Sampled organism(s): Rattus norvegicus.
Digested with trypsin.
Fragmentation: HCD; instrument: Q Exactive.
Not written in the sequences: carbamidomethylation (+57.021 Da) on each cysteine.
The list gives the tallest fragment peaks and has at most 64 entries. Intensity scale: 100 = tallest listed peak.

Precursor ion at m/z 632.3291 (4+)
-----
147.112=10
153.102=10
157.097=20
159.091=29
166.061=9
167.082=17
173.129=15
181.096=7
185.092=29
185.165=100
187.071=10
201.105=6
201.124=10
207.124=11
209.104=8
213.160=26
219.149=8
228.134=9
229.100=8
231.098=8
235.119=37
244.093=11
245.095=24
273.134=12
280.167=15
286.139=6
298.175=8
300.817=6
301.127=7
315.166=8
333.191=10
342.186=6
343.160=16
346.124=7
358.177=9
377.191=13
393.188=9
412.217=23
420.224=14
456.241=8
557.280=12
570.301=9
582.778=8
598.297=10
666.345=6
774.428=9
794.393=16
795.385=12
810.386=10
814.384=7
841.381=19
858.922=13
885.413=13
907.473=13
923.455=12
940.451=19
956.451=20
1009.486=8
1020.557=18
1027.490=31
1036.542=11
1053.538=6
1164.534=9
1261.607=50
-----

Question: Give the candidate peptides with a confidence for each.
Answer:
- VIPSINWGGEVIPHAAAQEHSWK - 0.99

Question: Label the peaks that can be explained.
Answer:
ion	m/z
y(1)	147.112
int. PS-CO	157.097
imm. W	159.091
int. PS-H2O	167.082
int. SI-CO	173.129
int. PS	185.092
a(2)	185.165
int. GE	187.071
int. SI	201.124
int. PH-CO	207.124
int. HA	209.104
b(2)	213.160
int. IN	228.134
int. PH	235.119
int. GGE	244.093
int. NW-CO	273.134
int. IPS-H2O	280.167
int. GEV	286.139
int. IPS	298.175
int. NW	301.127
int. SIN	315.166
y(2)	333.191
int. GGEV	343.160
int. PHAA	377.191
int. PSIN	412.217
y(3)	420.224
y(4)	557.280
y(10)++	582.778
int. PSINW	598.297
y(6)	814.384
y(16)++	858.922
y(7)	885.413
b(9)-NH3	907.473
y(8)	956.451
y(9)-H2O	1009.486
y(9)	1027.490
b(10)	1053.538
y(10)	1164.534
y(11)	1261.607

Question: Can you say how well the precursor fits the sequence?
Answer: Referenced to the computed m/z of 632.3277, the error is +2.3 ppm.

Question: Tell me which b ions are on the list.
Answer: b2 and b10.